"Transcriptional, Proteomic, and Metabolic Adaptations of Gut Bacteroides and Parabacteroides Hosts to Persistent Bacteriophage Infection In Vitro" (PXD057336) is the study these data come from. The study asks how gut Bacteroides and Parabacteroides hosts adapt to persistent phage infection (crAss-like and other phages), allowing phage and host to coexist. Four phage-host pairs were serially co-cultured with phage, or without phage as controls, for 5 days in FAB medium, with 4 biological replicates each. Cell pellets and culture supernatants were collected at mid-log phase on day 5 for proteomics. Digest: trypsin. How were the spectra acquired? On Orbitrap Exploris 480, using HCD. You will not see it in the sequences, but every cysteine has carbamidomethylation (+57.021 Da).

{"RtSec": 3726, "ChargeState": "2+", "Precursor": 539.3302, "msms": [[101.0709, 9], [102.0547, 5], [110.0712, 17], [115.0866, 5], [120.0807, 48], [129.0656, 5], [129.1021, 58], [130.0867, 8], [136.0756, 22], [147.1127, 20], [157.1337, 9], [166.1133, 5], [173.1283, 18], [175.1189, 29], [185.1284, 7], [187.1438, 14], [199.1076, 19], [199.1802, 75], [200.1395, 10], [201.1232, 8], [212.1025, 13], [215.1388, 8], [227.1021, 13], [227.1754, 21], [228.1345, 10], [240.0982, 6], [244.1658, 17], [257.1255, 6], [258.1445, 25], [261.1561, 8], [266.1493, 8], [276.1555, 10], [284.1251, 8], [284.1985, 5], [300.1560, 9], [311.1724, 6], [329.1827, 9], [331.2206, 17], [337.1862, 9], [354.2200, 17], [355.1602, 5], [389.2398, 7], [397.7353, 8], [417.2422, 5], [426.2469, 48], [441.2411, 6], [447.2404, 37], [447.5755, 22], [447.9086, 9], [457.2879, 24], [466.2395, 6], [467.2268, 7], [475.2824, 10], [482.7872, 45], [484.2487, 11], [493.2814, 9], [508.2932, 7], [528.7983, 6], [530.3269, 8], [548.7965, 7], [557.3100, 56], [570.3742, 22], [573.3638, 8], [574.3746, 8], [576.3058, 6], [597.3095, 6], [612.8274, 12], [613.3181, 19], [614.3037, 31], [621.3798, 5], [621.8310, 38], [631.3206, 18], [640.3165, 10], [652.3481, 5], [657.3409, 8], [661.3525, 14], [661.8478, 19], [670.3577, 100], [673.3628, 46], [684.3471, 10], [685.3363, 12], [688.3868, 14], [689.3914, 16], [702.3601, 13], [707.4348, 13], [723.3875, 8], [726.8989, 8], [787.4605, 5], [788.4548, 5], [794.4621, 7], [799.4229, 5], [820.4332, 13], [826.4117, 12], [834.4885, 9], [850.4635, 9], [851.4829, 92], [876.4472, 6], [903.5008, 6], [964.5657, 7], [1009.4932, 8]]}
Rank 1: IIGSHLGRPK (99%)
Calculated mass: 1076.6455 Da
Share of listed intensity explained: 35%
Backbone bonds with an ion: 8 of 9
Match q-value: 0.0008
Measured neutral mass: 1076.646 Da
Termini: one end was not made by the enzyme
Matched peaks: y1 = 147.11; y2 = 244.17; y4 = 457.29; y5 = 570.37; y6 = 707.43; y6^2 = 354.22; y7 = 794.46; y7^2 = 397.74; y8 = 851.48; y8^2 = 426.25; y9 = 964.57; y9^2 = 482.79; b2 = 227.18; b3 = 284.20; b5 = 508.29; b6 = 621.38; b8 = 834.49; y1-18 = 129.10; y1-17 = 130.09; y8-18^2 = 417.24; a2 = 199.18; prec-18^2 = 530.33; int IGS = 258.14; immonium H = 110.07